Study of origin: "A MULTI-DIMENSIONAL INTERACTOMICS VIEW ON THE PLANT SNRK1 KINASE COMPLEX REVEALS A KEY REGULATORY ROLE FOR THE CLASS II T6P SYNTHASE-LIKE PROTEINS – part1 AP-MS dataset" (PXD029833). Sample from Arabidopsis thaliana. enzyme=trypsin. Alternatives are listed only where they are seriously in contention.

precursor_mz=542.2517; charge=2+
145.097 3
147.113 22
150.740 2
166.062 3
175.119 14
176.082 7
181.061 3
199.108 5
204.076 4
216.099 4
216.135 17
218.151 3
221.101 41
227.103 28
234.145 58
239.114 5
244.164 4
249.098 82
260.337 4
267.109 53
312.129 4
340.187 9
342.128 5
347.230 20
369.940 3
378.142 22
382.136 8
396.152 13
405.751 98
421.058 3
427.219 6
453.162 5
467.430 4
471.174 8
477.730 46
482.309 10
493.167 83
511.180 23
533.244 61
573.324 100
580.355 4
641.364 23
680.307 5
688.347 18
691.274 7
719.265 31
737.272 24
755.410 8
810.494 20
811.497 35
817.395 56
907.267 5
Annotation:
147.11,y1 +K
234.15,y2 +S
347.23,y3 +I
573.32,y5 +PE
688.35,y6 +D
817.40,y7 +E
477.73,y8++ +H
267.11,b2 +EH
396.15,b3 +E
511.18,b4 +D
737.27,b6 +PE
216.14,y2-H2O
249.10,b2-H2O
378.14,b3-H2O
493.17,b4-H2O
719.27,b6-H2O
239.11,a2
533.24,precursor-H2O++
199.11,internal PE-CO
227.10,internal PE
340.19,internal PEI
342.13,internal EDP
382.14,internal HED
427.22,internal PEIS
471.17,internal EDPE
Top hit: EHEDPEISK
Est. probability: 99%
PTMs: none
Chemical formula: C45H70N12O19
Error: +0.8 ppm
Neutral mass: 1082.489 Da
Order not fixed by the main ion series: P5-E6